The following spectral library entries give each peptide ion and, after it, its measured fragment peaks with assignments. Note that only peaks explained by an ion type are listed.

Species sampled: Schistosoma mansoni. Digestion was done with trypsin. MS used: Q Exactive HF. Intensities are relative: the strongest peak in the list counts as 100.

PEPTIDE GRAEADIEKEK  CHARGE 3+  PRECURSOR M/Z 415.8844
	m/z 842.398 height 10 annotation b8+
	m/z 761.406 height 5 annotation y6+
	m/z 713.357 height 5 annotation b7+
	m/z 646.377 height 7 annotation y5+
	m/z 600.272 height 100 annotation b6+
	m/z 582.263 height 5 annotation b6-H2O+
	m/z 533.292 height 23 annotation y4+
	m/z 515.282 height 15 annotation y4-H2O+
	m/z 485.246 height 18 annotation b5+
	m/z 457.251 height 5 annotation a5+
	m/z 414.208 height 20 annotation b4+
	m/z 404.249 height 8 annotation y3+
	m/z 387.187 height 9 annotation int(EKE)
	m/z 386.215 height 9 annotation a4+
	m/z 369.176 height 4 annotation int(EKE-H2O)
	m/z 285.167 height 3 annotation b3+
	m/z 276.155 height 8 annotation y2+
	m/z 258.144 height 15 annotation y2-H2O+
	m/z 214.129 height 4 annotation b2+
	m/z 147.113 height 10 annotation y1+
	m/z 130.086 height 9 annotation y1-NH3+
	m/z 129.102 height 41 annotation y1-H2O+
	m/z 102.055 height 8 annotation immonium E
	m/z 88.040 height 7 annotation immonium D
	m/z 86.096 height 45 annotation immonium L/I
Conf.: very strong